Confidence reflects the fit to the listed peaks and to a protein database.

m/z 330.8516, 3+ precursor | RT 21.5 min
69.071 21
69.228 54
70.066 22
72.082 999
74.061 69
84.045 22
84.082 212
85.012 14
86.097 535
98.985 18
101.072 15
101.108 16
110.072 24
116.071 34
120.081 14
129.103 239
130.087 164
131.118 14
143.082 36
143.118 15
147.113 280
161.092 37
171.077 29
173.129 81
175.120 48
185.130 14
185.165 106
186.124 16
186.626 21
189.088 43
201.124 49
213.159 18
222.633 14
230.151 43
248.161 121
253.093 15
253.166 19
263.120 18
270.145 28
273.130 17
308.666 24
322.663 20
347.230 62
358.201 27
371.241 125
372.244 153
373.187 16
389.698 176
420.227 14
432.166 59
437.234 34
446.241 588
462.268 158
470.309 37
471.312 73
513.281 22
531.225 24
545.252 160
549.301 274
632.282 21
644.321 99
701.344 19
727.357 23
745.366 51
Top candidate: VLRC[Carbamidomethyl]DVTK (fairly confident, 95%)
Molecular formula: C41H75N13O13S
Theoretical neutral mass: 989.5328 Da
Explained intensity: 72%
Bonds covered: 5 of 7
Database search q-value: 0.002
From protein: Indolethylamine N-methyltransferase (Inmt, P40936)
Position in protein: 139-146
Observed mass: 989.533 Da
Stretches of unproven order: R3-D5
Peak identities:
* 72.082 = immonium V
* 74.061 = y_1++
* 84.082 = immonium K-NH3
* 86.097 = immonium L/I
* 101.108 = immonium K
* 116.071 = y_2-NH3++
* 129.103 = y_1-H2O
* 130.087 = y_1-NH3
* 147.113 = y_1
* 173.129 = int. VT-CO
* 185.165 = a_2
* 201.124 = int. VT
* 213.159 = b_2
* 230.151 = y_2-H2O
* 248.161 = y_2
* 322.663 = b_5++
* 347.230 = y_3
* 389.698 = y_6++
* 432.166 = int. RC[Carbamidomethyl]D
* 437.234 = y_7-H2O++
* 446.241 = y_7++
* 545.252 = int. LRC[Carbamidomethyl]D
* 644.321 = b_5

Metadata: Origin (species): Mus musculus. Conditions of this sample: material: primary hepatocytes; genotype: liver-specific Cluh knockout. The digesting enzyme was trypsin. The fragmentation method was HCD, and the measurements were made on Q Exactive.